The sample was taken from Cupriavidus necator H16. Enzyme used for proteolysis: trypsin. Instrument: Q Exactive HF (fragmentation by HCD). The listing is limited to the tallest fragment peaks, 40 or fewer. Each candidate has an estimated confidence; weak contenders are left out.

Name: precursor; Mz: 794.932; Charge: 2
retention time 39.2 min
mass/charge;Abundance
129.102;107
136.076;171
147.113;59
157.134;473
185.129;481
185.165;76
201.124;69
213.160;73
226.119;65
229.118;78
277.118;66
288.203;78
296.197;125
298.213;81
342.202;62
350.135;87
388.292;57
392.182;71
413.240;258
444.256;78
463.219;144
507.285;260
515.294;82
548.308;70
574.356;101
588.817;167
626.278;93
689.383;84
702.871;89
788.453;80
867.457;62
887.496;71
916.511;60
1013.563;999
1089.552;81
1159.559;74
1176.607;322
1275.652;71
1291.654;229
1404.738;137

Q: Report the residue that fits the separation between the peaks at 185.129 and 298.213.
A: A difference of 113.084 is observed; it matches leucine or isoleucine (L/I), residue mass 113.084.

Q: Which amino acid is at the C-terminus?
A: Lysine, symbol K.

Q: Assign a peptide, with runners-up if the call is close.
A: AILDYPQVDADLKK
Confidence: confident

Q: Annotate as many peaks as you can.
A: 1013.56 y9+ | 185.13 b2+ | 157.13 a2+ | 507.29 y9++ | 413.24 b4+ | 1291.65 y11+ | 136.08 imm. Y | 588.82 y10++ | 1404.74 y12+ | 129.10 y1-H2O+ | 574.36 y5+ | 626.28 int(PQVDAD) | 702.87 y12++ | 689.38 y6+ | 298.21 b3+ | 788.45 y7+ | 229.12 int(LD) | 392.18 int(LDY) | 201.12 int(LD-CO) | 226.12 int(PQ) | 342.20 int(ILD) | 916.51 y8+ | 147.11 y1+ | 388.29 y3+

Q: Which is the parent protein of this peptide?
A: Phosphoenolpyruvate synthase (ppsA, Q0KA33), residues 529 to 542.